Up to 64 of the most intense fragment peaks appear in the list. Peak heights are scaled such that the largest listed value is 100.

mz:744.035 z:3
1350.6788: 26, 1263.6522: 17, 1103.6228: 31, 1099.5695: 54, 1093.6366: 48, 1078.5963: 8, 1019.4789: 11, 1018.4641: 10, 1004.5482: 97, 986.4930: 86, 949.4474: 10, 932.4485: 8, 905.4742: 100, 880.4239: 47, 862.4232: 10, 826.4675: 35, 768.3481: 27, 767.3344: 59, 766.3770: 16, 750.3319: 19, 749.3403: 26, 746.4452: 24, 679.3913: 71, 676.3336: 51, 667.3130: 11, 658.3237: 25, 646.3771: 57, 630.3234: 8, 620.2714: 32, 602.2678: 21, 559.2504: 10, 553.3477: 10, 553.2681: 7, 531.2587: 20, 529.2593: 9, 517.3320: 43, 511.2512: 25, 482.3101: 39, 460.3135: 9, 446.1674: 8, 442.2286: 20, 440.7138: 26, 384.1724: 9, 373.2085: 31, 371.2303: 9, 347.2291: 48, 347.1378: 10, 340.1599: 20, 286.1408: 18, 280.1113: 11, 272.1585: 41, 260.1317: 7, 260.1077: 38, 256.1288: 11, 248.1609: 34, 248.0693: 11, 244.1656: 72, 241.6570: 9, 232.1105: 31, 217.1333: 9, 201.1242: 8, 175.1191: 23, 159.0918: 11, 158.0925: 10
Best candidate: (+57.02)-TLTSC(+57.02)FLSC(+57.02)VVC(+57.02)VEGIVTK
Conf.: 50%
Annotated peaks:
1350.6788: 26 "y12+", 1263.6522: 17 "y11+", 1103.6228: 31 "y10+", 1099.5695: 54 "n/a", 1093.6366: 48 "n/a", 1078.5963: 8 "n/a", 1019.4789: 11 "n/a", 1018.4641: 10 "n/a", 1004.5482: 97 "y9+", 986.4930: 86 "n/a", 949.4474: 10 "b8-H2O+", 932.4485: 8 "n/a", 905.4742: 100 "y8+", 880.4239: 47 "b7+", 862.4232: 10 "n/a", 826.4675: 35 "n/a", 768.3481: 27 "n/a", 767.3344: 59 "b6+", 766.3770: 16 "n/a", 750.3319: 19 "n/a", 749.3403: 26 "n/a", 746.4452: 24 "n/a", 679.3913: 71 "n/a", 676.3336: 51 "n/a", 667.3130: 11 "n/a", 658.3237: 25 "n/a", 646.3771: 57 "y6+", 630.3234: 8 "n/a", 620.2714: 32 "b5+", 602.2678: 21 "n/a", 559.2504: 10 "n/a", 553.3477: 10 "n/a", 553.2681: 7 "n/a", 531.2587: 20 "n/a", 529.2593: 9 "n/a", 517.3320: 43 "y5+", 511.2512: 25 "n/a", 482.3101: 39 "n/a", 460.3135: 9 "y4+", 446.1674: 8 "C(+57.02)VEG internal", 442.2286: 20 "b4-H2O+", 440.7138: 26 "n/a", 384.1724: 9 "n/a", 373.2085: 31 "b3+", 371.2303: 9 "GIVT internal", 347.2291: 48 "y3+", 347.1378: 10 "SC(+57.02)V internal", 340.1599: 20 "n/a", 286.1408: 18 "VEG internal", 280.1113: 11 "n/a", 272.1585: 41 "b2+", 260.1317: 7 "n/a", 260.1077: 38 "C(+57.02)V internal", 256.1288: 11 "n/a", 248.1609: 34 "y2+", 248.0693: 11 "SC(+57.02) internal", 244.1656: 72 "a2+", 241.6570: 9 "n/a", 232.1105: 31 "C(+57.02)V-CO internal", 217.1333: 9 "n/a", 201.1242: 8 "LS internal", 175.1191: 23 "n/a", 159.0918: 11 "n/a", 158.0925: 10 "n/a"

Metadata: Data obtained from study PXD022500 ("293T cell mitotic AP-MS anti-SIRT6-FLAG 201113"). This one is from Homo sapiens. Conditions of this sample: strain: HEK293T; material: cells; treatment: paclitaxel (mitotic arrest); time: mitosis; medium: DMEM with 10% fetal bovine serum; extract: anti-FLAG immunoprecipitation, in-gel digest. The protein sample was treated with trypsin for digestion. MS instrument: Q Exactive HF | fragmentation: HCD.